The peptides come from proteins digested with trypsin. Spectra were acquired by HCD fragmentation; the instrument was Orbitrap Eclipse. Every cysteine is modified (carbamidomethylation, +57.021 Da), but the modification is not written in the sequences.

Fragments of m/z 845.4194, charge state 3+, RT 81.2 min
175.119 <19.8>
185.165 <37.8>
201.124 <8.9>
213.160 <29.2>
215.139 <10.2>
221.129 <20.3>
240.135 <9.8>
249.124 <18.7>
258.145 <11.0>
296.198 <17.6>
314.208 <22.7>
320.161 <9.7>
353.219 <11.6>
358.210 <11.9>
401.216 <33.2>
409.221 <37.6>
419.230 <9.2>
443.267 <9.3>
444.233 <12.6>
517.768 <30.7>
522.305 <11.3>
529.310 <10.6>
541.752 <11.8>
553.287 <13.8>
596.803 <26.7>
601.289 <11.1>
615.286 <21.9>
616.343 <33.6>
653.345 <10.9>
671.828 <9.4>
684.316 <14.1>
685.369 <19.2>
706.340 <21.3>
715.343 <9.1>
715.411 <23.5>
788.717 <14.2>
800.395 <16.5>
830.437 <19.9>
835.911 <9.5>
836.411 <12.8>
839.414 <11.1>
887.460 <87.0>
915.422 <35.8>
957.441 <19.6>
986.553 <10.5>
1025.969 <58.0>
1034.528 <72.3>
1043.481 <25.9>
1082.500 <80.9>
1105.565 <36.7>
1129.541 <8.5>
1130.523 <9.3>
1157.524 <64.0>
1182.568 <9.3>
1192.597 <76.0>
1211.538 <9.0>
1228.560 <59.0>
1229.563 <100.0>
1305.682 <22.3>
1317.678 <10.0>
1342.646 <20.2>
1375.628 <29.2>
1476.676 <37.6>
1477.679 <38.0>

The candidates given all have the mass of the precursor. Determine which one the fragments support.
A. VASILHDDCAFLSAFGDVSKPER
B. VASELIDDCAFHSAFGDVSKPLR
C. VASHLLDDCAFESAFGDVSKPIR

Best fit: A

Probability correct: 99%
Peaks accounted for: y1 (175.119); y3 (401.216); y4 (529.310); y5 (616.343); y6 (715.411); y6²⁺ (358.210); y7 (830.437); y8 (887.460); y8²⁺ (444.233); y9 (1034.528); y9²⁺ (517.768); y10 (1105.565); y10²⁺ (553.287); y11 (1192.597); y11²⁺ (596.803); y12 (1305.682); y12²⁺ (653.345); y17²⁺ (957.441); y18²⁺ (1025.969); y21²⁺ (1182.568); y21³⁺ (788.717); b3 (258.145); b10 (1082.500); b10²⁺ (541.752); b11 (1229.563); b11²⁺ (615.286); b12 (1342.646); b12²⁺ (671.828); b13²⁺ (715.343); b3-H2O (240.135); b4-H2O (353.219); b13-H2O²⁺ (706.340); precursor-H2O³⁺ (839.414); int. SI (201.124); int. AFLS (419.230)
Probably co-isolated: VITFANQDDYISFR, charge 2, m/z 844.92; its peaks: b2 (213.160); b3 (314.208); y3 (409.221); y4 (522.305); y5 (685.369); y6 (800.395); y7 (915.422); y8 (1043.481); y9 (1157.524); y10 (1228.560); y11 (1375.628); y12 (1476.676)